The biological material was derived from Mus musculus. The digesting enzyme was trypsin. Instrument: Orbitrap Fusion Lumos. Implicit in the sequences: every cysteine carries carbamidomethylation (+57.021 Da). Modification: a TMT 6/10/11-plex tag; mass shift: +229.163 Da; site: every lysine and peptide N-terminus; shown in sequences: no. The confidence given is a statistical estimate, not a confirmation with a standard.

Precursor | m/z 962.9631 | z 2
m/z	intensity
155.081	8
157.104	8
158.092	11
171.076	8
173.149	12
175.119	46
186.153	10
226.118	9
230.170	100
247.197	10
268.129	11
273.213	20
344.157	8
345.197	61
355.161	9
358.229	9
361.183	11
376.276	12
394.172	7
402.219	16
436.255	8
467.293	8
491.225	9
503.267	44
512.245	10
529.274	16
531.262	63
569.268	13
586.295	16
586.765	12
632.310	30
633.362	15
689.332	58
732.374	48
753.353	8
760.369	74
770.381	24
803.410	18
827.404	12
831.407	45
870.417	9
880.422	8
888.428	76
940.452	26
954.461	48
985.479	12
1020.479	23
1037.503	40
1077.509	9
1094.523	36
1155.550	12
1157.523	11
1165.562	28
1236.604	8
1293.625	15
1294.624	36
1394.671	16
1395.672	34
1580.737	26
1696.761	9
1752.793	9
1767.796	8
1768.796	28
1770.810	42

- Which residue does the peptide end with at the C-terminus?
  Arginine, symbol R.

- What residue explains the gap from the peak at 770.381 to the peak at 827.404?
  A gap of 57.023 fits glycine (G), residue mass 57.021.

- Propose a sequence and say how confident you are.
  DGETGAAGPP[Oxidation]GPSGPAGER
Posterior probability: 90%

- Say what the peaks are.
  175.119	y(1)
361.183	y(3)
529.274	y(5)
586.295	y(6)
770.381	y(8)
827.404	y(9)
940.452	y(10)
1037.503	y(11)
1094.523	y(12)
1165.562	y(13)
1236.604	y(14)
1293.625	y(15)
1394.671	y(16)
1580.737	y(18)
345.197	b(1)
402.219	b(2)
531.262	b(3)
632.310	b(4)
689.332	b(5)
760.369	b(6)
831.407	b(7)
888.428	b(8)
985.479	b(9)
1155.550	b(11)
158.092	y(1)-17
344.157	y(3)-17
512.245	y(5)-17
569.268	y(6)-17
753.353	y(8)-17
1020.479	y(11)-17
870.417	b(8)-18
503.267	a(3)
732.374	a(6)
803.410	a(7)
155.081	GP internal
171.076	P[Oxidation]G internal
226.118	AGP internal
268.129	GPP[Oxidation] internal
355.161	P[Oxidation]GPS internal
230.170	tag ion

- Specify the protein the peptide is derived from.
  Collagen alpha-1(II) chain (Col2a1, P28481), residues 635 to 653.